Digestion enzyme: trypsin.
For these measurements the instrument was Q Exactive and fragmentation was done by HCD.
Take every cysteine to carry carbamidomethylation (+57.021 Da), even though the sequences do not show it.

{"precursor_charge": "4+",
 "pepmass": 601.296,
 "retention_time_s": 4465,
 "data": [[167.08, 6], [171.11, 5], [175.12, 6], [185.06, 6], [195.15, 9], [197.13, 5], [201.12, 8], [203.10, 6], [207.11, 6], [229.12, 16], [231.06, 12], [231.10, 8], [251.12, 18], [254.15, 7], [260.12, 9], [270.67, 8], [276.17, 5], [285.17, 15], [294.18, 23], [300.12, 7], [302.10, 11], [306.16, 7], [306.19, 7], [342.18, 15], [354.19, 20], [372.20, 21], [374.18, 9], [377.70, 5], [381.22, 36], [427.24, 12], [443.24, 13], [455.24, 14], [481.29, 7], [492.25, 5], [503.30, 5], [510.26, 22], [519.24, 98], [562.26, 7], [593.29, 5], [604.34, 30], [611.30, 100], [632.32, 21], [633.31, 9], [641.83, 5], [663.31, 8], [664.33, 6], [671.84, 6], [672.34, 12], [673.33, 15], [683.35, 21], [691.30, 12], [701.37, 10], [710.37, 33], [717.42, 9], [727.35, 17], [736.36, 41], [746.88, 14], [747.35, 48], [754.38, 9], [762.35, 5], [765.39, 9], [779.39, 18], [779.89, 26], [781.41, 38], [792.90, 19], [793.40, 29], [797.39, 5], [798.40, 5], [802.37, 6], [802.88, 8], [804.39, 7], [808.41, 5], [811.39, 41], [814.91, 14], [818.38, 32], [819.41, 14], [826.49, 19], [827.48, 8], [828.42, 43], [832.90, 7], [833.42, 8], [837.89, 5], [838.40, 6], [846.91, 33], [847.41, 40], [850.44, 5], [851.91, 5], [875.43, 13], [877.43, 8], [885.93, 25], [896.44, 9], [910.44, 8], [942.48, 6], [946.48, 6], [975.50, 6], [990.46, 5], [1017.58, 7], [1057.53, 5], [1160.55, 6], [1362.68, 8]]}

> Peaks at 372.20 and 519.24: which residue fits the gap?
Spacing 147.04 -> methionine (M) with oxidation, residue mass 147.04.

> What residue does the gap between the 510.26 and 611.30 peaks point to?
The spacing of 101.04 matches threonine (T), whose residue mass is 101.05.

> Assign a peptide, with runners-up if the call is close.
RQSM[Oxidation]LDAIEREFEAVTESFK (0.99)

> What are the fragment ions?
171.11: internal AV
201.12: internal VT
203.10: internal TE-CO
229.12: internal LD
231.10: internal TE
251.12: b4-H2O++
260.12: b4++
276.17: y2-H2O
285.17: b2
294.18: y2
306.16: y5++
354.19: b3-H2O
372.20: b3
374.18: b6++
381.22: y3
455.24: b4-CH4SO
492.25: y4-H2O
510.26: y4
519.24: b4
562.26: internal EREF
593.29: y5-H2O
611.30: y5
632.32: b5
664.33: b11-H2O++
671.84: y11++
673.33: b11++
683.35: b6-CH4SO
710.37: y6
727.35: y12-H2O++
736.36: y12++
747.35: b6
754.38: b7-CH4SO
781.41: y7
792.90: y13++
793.40: y13++ M+1
802.88: b13-NH3++
811.39: b13++
818.38: b7
819.41: y14-H2O++
828.42: y14++
846.91: b14++
847.41: b14++ M+1
885.93: y15++
896.44: b15++
942.48: y16++
1057.53: y9

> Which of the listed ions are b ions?
b2, b3, b4, b5, b6, b7, b11, b13, b14 and b15.

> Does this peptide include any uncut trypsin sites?
Missed cleavage count: 2; located after R1 and R10.